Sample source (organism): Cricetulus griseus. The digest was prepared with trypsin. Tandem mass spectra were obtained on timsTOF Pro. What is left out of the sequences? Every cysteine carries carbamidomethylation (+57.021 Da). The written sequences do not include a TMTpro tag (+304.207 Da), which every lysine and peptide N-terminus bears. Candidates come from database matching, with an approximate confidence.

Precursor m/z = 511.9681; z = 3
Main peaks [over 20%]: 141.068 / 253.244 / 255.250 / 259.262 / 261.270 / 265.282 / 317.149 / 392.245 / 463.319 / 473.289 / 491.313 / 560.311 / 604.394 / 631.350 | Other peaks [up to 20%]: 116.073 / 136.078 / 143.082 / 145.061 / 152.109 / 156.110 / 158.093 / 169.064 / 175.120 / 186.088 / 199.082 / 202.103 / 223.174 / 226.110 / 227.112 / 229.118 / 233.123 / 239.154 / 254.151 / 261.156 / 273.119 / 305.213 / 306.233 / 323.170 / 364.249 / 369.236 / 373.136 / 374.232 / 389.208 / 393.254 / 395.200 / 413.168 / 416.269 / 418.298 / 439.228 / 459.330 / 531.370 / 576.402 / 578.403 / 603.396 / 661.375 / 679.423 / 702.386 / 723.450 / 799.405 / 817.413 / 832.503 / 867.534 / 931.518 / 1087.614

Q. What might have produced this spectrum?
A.
#1 SVLLDAASGQLR [near certain]

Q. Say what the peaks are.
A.
158.09	y1-NH3
175.12	y1
273.12	int SGQ
305.21	whole tag
364.25	a1
392.25	b1
416.27	y3
463.32	a2
473.29	y4
491.31	b2
560.31	y5
576.40	a3
604.39	b3
631.35	y6
702.39	y7
799.41	y8-H2O
817.41	y8
832.50	b5

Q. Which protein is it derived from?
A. Phospholipase B-like (Plbd2, G3I6T1), residues 59 to 70.

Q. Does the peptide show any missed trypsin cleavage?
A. None present.